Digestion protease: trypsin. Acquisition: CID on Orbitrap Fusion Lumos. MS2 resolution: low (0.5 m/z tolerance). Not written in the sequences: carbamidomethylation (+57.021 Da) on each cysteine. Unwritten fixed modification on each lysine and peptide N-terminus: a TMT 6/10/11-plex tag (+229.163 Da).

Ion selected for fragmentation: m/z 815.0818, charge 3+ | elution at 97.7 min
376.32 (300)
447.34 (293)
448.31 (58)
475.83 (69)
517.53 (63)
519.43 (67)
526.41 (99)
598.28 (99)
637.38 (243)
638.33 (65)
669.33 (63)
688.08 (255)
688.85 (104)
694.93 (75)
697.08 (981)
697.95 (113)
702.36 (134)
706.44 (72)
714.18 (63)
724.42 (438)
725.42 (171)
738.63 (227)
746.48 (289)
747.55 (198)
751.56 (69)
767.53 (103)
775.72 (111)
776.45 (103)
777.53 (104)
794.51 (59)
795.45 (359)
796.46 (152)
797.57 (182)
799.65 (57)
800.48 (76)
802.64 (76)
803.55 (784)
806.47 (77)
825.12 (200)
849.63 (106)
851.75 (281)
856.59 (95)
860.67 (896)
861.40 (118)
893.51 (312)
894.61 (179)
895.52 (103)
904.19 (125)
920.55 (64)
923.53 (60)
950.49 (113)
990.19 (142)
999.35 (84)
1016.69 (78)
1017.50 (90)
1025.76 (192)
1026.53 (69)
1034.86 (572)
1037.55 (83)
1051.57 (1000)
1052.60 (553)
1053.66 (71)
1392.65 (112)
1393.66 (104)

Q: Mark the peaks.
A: 1051.57 b8; 697.08 y10^2+; 860.67 b14^2+; 1034.86 b17^2+; 1052.60 b8 isotope; 724.42 y4; 795.45 y5; 893.51 b6; 376.32 y1; 447.34 y2; 746.48 b5; 688.08 y10-H2O^2+; 637.38 y3; 738.63 y11-H2O^2+; 825.12 b13^2+; 894.61 b6 isotope; 725.42 y4 isotope; 796.46 y5 isotope; 990.19 b16-H2O^2+; 904.19 b15^2+; 950.49 b7; 1392.65 y10; 775.72 y12^2+; 849.63 y13^2+; 777.53 y5-H2O; 1393.66 y10 isotope; 526.41 b8^2+; 999.35 b16^2+; 1037.55 y7; 694.93 b11-H2O^2+; 706.44 y4-H2O; 475.83 b7^2+; 638.33 y3 isotope; 923.53 y6; 448.31 y2 isotope

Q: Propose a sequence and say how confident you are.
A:
* MASNIFGTPEENQASW[Trp->Kynurenin]AK [0.90]

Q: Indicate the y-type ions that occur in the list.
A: y1, y2, y3, y4, y5, y6, y7, y10, y12 and y13.

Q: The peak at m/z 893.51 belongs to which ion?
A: That's b6 at m/z 893.51, in other words the first 6 residues (MASNIF), charge 1+.